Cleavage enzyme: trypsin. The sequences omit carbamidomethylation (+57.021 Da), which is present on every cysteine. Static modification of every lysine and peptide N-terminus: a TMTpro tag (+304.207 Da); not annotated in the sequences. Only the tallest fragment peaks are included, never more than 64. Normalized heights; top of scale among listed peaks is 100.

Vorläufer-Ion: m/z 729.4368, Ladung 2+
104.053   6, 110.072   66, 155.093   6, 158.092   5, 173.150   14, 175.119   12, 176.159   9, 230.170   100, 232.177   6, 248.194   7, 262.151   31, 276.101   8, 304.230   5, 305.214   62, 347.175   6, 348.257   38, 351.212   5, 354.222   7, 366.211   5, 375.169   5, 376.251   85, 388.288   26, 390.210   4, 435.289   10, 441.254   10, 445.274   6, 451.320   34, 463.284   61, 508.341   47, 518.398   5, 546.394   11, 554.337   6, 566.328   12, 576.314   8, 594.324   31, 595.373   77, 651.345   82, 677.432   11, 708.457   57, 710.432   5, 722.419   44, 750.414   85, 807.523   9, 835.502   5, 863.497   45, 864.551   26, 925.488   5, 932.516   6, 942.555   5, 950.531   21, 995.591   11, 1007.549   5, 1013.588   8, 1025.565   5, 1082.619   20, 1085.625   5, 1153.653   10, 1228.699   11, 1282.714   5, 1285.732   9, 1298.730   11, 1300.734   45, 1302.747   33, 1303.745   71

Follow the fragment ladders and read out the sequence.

The precursor m/z of 729.4368 at charge 2+ translates to a neutral mass of 1456.859 Da.

In the y series, reading runs from the C-terminus and begins at water plus a proton (19.018):
y1 451.320: +432.302 = K(+304.21)
y2 508.341: +57.021 = G
y3 595.373: +87.032 = S
y4 708.457: +113.084 = L/I
y5 807.523: +99.066 = V
y6 864.551: +57.028 = G
y7 995.591: +131.040 = M
y8 1082.619: +87.028 = S
MH+ exceeds the last y ion by 375.25, corresponding to A with the terminal +304.21

For the b series, read from the N-terminus and start from a proton (1.007):
b1 376.251: +375.244 = A with the terminal +304.21
b2 463.284: +87.033 = S
b3 594.324: +131.040 = M
b4 651.345: +57.021 = G
b5 750.414: +99.069 = V
b6 863.497: +113.083 = L/I
b7 950.531: +87.034 = S
b8 1007.549: +57.018 = G
Last b -> MH+ - H2O (whole peptide): 432.31 = K(+304.21)

Result: ASMGVLSGK, 1456.857 Da (calculated). Telling L from I takes more than these masses.

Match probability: 0.99
Fragment matches: 104.053 (immonium M); 276.101 (int(SMG)); 305.214 (tag ion); 348.257 (a1); 375.169 (int(SMGV)); 376.251 (b1); 435.289 (a2); 445.274 (b2-H2O); 451.320 (y1); 463.284 (b2); 508.341 (y2); 566.328 (a3); 576.314 (b3-H2O); 594.324 (b3); 595.373 (y3); 651.345 (b4); 708.457 (y4); 722.419 (a5); 750.414 (b5); 807.523 (y5); 835.502 (a6); 863.497 (b6); 864.551 (y6); 932.516 (b7-H2O); 950.531 (b7); 995.591 (y7); 1007.549 (b8); 1082.619 (y8)